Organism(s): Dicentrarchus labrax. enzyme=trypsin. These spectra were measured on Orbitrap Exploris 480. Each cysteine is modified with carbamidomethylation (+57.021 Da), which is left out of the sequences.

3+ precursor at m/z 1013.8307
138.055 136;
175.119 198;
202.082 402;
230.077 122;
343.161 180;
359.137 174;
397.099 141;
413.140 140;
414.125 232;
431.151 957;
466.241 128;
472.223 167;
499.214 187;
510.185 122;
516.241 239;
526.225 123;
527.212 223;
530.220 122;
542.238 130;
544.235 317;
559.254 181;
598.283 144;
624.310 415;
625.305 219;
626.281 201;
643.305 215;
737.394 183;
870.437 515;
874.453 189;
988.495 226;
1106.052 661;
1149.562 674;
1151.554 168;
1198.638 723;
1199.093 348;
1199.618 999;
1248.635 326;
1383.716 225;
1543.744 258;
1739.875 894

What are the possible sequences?
SNNDIVVSPTCLPVCGQPINHISAYQR
Confidence in the match: confident

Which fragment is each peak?
175.119  y1
202.082  b2
230.077  int. ND
343.161  int. NDI
359.137  int. PTC
413.140  b4-H2O
414.125  b4-NH3
431.151  b4
466.241  y3
472.223  int. PTCL
516.241  a5
526.225  b5-H2O
527.212  b5-NH3
542.238  int. PVCGQ
544.235  b5
624.310  y5
626.281  b6-NH3
643.305  b6
737.394  y6
870.437  y15^2+
874.453  y7
988.495  y8
1106.052  y19^2+
1149.562  y20^2+
1198.638  y10
1199.093  y21^2+
1248.635  y22^2+
1383.716  y12
1543.744  y13
1739.875  y15

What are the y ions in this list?
y1, y3, y5, y6, y7, y8, y10, y12, y13, y15, y19, y20, y21 and y22.

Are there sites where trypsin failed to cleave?
There are none.